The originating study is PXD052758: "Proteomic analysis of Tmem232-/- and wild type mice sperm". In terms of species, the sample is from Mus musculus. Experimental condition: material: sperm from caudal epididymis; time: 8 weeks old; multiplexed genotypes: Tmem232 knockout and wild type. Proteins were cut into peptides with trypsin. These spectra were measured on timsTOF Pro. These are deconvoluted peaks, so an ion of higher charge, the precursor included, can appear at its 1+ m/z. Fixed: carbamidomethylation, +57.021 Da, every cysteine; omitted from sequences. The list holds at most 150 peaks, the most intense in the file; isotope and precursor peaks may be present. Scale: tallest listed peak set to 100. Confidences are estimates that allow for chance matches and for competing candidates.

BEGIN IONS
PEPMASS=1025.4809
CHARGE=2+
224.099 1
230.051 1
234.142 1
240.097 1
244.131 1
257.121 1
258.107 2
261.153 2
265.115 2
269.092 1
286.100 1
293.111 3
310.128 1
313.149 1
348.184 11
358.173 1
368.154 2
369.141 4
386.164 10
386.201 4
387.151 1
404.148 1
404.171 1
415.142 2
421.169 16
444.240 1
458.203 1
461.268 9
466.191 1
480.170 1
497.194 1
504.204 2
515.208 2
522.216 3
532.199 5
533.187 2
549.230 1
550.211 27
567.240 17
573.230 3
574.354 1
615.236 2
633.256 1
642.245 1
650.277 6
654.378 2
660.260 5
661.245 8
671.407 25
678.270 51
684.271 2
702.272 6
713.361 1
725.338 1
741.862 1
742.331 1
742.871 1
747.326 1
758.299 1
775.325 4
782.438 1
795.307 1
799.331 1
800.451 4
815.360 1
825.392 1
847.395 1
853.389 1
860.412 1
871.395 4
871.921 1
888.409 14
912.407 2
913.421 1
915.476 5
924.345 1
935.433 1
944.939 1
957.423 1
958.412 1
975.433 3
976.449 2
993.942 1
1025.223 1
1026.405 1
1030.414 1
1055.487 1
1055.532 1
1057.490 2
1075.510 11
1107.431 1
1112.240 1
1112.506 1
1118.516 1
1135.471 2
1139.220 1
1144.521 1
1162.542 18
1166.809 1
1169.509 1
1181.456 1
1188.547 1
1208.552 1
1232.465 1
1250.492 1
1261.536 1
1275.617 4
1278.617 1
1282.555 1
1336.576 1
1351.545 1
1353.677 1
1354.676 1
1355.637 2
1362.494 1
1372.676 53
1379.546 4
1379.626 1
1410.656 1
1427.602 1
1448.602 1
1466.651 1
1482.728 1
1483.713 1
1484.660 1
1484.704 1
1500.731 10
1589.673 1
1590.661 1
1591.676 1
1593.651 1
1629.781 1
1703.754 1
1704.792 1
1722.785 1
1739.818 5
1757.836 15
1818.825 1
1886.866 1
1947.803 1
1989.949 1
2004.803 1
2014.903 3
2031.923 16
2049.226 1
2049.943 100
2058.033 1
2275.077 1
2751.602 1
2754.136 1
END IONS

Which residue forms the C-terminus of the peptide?
Lysine (K).

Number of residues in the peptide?
17 residues long.

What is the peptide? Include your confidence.
YEQEQPLSCDEPILSNK
Posterior probability: 99%
Not ruled out: none close

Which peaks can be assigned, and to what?
2049.943 [precursor], 1372.676 [y12], 678.270 [b5], 550.211 [b4], 671.407 [y6], 1162.542 [y10], 421.169 [b3], 1757.836 [y15], 888.409 [b7], 1075.510 [y9], 348.184 [y3], 386.164 [int QEQ], 1500.731 [y13], 461.268 [y4], 661.245 [b5-NH3], 650.277 [a5], 702.272 [int PLSCDE], 1739.818 [y15-H2O], 915.476 [y8], 660.260 [b5-H2O], 532.199 [b4-H2O], 369.141 [int EQE-H2O], 1275.617 [y11], 1379.546 [b11], 800.451 [y7], 775.325 [b6], 871.395 [b7-NH3], 975.433 [b8], 293.111 [b2], 573.230 [int PLSCD], 522.216 [a4], 654.378 [y6-NH3], 258.107 [int EQ], 265.115 [a2], 515.208 [int EQEQ], 533.187 [b4-NH3], 261.153 [y2], 368.154 [int QEQ-H2O], 1135.471 [b9], 1057.490 [y9-H2O], 1355.637 [y12-NH3], 1629.781 [y14], 958.412 [b8-NH3], 860.412 [a7], 387.151 [int EQE], 758.299 [b6-NH3], 458.203 [int PLSC], 444.240 [y4-NH3], 574.354 [y5], 957.423 [b8-H2O], 1886.866 [y16], 1250.492 [b10], 935.433 [y16-NH3²⁺], 1351.545 [a11], 240.097 [int EQ-H2O], 782.438 [y7-H2O], 1483.713 [y13-NH3], 1484.704 [y13-NH3 isotope], 404.148 [b3-NH3], 1354.676 [y12-H2O], 741.862 [y13-H2O²⁺], 1362.494 [b11-NH3], 1589.673 [b13], 747.326 [a6], 1144.521 [y10-H2O], 1482.728 [y13-H2O], 1232.465 [b10-H2O], 244.131 [y2-NH3]